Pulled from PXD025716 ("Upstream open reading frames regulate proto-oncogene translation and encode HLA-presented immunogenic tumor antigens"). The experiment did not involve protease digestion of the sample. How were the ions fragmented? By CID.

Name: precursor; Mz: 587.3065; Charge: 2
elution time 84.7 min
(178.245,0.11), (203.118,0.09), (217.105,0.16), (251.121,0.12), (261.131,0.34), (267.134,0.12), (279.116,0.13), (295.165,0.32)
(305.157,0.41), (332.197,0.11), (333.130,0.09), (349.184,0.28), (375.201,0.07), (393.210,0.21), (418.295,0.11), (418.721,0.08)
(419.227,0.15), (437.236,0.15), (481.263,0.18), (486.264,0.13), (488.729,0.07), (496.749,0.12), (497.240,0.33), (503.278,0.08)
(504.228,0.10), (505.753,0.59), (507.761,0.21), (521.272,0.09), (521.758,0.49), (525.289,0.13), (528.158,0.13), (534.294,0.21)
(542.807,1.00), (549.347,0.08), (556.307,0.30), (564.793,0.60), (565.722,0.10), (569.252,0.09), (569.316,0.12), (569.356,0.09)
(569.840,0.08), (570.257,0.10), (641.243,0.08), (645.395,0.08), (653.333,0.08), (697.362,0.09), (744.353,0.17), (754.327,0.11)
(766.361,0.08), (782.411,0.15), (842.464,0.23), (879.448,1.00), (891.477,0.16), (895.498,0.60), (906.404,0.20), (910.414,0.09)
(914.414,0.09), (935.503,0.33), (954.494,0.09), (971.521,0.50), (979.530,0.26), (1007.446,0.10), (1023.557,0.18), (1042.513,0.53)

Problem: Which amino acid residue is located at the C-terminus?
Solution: That is leucine or isoleucine (L/I).

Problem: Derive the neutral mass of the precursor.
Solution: M = (m/z − 1.00728) × 2 = 1172.598 Da.

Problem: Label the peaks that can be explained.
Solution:
y2+	295.165
y6+	782.411
y7+	895.498
b2+	279.116
b6+	766.361
b7+	879.448
b8+	1042.513
b8++	521.758
a2+	251.121

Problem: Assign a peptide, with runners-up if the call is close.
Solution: {"FMLKDMLYL": "high, 99%"}